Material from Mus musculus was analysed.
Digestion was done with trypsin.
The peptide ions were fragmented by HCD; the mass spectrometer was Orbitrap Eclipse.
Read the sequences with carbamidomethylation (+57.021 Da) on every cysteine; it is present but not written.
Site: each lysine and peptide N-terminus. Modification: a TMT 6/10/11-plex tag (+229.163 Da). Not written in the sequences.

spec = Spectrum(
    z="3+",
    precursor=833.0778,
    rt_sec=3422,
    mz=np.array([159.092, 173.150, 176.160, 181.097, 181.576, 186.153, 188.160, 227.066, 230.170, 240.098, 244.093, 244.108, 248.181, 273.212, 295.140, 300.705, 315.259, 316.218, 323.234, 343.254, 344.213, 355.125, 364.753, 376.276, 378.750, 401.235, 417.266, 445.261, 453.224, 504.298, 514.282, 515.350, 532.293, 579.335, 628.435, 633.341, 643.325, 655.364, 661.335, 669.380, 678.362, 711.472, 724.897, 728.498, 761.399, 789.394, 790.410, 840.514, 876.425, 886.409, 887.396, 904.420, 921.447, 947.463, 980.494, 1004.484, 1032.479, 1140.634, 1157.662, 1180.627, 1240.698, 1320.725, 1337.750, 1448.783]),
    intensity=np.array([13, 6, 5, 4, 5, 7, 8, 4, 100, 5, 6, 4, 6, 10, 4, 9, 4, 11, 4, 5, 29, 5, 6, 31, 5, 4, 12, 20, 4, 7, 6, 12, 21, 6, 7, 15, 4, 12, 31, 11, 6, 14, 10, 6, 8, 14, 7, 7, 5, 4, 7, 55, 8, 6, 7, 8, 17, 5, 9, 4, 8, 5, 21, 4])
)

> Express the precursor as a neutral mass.
The expression (m/z − 1.00728) × 3 evaluates to 2496.212 Da.

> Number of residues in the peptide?
The peptide has 17 residues.

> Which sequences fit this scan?
1. NTSEQDQPM[Oxidation]GGWEM[Oxidation]IRK (confident, 99%)

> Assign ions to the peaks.
376.276 y(1), 323.234 y(3) 2+, 344.213 b(1), 445.261 b(2), 532.293 b(3), 661.335 b(4), 789.394 b(5), 904.420 b(6), 1032.479 b(7), 515.350 y(2)-NH3, 628.435 y(3)-NH3, 728.498 y(4)-CH4SO, 1157.662 y(8)-CH4SO, 514.282 b(3)-H2O, 643.325 b(4)-H2O, 886.409 b(6)-H2O, 887.396 b(6)-NH3, 316.218 a(1), 417.266 a(2), 504.298 a(3), 633.341 a(4), 761.399 a(5), 876.425 a(6), 1004.484 a(7), 244.093 int QD, 244.108 int GW, 159.092 immonium W, 230.170 cleaved tag